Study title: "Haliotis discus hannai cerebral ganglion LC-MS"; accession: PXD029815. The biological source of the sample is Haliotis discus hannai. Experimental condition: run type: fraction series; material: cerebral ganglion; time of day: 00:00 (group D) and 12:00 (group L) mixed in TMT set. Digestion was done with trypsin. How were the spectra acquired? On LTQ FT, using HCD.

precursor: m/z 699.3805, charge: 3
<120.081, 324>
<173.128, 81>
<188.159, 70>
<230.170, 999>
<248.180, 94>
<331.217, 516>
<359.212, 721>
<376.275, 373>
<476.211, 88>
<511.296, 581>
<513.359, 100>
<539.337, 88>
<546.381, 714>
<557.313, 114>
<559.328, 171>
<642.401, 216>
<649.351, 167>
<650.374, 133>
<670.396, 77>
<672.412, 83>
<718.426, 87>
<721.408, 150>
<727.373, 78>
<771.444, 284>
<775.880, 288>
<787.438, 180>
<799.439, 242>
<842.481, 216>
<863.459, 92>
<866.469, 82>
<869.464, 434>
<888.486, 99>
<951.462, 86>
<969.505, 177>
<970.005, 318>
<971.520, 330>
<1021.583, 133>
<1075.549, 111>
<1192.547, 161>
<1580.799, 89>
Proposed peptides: no peptide assigned
Measured neutral mass: 2095.120 Da